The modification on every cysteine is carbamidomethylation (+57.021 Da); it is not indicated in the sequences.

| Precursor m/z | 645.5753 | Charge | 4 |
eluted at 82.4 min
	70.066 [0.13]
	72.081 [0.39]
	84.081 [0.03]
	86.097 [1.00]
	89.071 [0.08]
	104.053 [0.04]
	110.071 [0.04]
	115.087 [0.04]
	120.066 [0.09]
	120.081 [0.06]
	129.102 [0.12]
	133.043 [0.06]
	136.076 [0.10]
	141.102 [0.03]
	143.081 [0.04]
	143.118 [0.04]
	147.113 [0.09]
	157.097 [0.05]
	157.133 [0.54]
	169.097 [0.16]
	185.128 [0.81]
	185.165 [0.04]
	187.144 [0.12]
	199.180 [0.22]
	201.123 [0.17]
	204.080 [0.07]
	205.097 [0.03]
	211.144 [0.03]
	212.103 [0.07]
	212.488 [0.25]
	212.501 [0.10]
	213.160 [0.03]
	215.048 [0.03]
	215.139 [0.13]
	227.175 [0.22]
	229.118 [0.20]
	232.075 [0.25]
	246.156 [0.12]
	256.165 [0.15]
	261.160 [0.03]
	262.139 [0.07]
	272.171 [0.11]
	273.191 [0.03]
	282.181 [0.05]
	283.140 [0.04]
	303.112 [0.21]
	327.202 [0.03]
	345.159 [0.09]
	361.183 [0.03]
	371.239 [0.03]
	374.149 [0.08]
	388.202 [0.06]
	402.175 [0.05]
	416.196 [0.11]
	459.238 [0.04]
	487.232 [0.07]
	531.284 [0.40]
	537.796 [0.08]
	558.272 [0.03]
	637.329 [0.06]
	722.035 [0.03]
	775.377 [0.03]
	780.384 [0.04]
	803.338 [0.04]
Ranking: {"LAACAIAAVVLHTGNDKAPEGEEDK": 0.90}
Modifications: only the fixed ones
Formula: C109H179N31O39S
Explained intensity: 61%
Neutral mass: 2578.272 Da
Order not fixed by the main ion series: L1-A2, I6-A18, P19-E23
Peak labels: 70.07 [immonium P], 72.08 [immonium V], 84.08 [immonium K-17], 86.10 [immonium L/I], 110.07 [immonium H], 115.09 [internal AA-28], 129.10 [y1-18], 133.04 [immonium C(cam)], 141.10 [internal AP-28], 143.08 [internal AA], 147.11 [y1], 157.13 [a2], 169.10 [internal AP], 185.13 [b2], 185.17 [internal VL-28], 204.08 [internal AC-28], 213.16 [internal VL], 232.08 [internal AC], 256.17 [b3], 262.14 [y2], 303.11 [internal AAC], 327.20 [internal AIAA], 345.16 [internal CAI], 374.15 [internal AACA], 388.20 [a4], 402.18 [y7^2], 416.20 [b4], 459.24 [a5], 487.23 [b5], 722.04 [y21^3], 775.38 [y22^3], 803.34 [y7]

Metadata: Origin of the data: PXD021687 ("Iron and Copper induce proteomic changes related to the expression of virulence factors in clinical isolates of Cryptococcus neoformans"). The sample originates from Cryptococcus neoformans VNI. Recorded for this sample: strain: clinical isolate 2807 (VNI); material: cytoplasmic protein extract of yeast cells; medium: minimal medium. The digesting enzyme was trypsin. Data acquired on Q Exactive HF.